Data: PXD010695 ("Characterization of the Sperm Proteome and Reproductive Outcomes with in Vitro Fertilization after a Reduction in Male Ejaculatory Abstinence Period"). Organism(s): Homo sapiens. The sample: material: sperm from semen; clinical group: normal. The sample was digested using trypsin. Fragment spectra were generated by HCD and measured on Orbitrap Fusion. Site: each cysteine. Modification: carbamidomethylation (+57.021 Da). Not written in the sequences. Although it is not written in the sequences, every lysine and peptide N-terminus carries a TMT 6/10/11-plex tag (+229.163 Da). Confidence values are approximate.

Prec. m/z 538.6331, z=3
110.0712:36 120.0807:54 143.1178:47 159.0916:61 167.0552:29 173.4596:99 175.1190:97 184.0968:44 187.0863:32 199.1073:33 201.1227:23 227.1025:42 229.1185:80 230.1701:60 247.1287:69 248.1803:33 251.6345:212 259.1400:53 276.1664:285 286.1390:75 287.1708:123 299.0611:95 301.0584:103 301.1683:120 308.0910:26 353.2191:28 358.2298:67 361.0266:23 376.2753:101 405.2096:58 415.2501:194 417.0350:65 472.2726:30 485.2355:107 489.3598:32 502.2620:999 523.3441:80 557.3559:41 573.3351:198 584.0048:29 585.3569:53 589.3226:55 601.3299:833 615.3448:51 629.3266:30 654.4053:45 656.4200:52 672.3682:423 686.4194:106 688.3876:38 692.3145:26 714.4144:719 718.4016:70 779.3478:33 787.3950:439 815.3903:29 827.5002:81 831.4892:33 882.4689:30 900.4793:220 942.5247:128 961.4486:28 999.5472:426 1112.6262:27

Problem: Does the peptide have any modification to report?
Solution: No reportable modification.

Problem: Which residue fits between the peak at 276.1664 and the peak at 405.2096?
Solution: It works out to 129.0432, which fits glutamate (E) (residue mass 129.0426).

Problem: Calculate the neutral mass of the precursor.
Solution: 1612.877 Da, where the mass equals 3 times (m/z − 1.00728).

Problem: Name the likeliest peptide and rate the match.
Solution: QGWILDGIPETR (0.99)

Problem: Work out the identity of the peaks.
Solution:
mz,ion
175.1190,y1
276.1664,y2
405.2096,y3
502.2620,y4
251.6345,y4++
615.3448,y5
672.3682,y6
787.3950,y7
900.4793,y8
358.2298,b1
415.2501,b2
601.3299,b3
714.4144,b4
827.5002,b5
942.5247,b6
999.5472,b7
1112.6262,b8
259.1400,y2-NH3
485.2355,y4-NH3
882.4689,y8-H2O
573.3351,a3
686.4194,a4
199.1073,int. PE-CO
201.1227,int. LD-CO
227.1025,int. PE
229.1185,int. LD
286.1390,int. LDG
159.0916,imm. W
230.1701,tag ion

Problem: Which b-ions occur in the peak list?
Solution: b1, b2, b3, b4, b5, b6, b7 and b8.

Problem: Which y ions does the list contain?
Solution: y1, y2, y3, y4, y5, y6, y7 and y8.

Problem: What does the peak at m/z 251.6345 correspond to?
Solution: The signal at m/z 251.6345 is annotated y4++: the last 4 residues (PETR), charge 2+.

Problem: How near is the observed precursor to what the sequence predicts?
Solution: With a calculated m/z of 538.6331, the error comes to -0.1 ppm.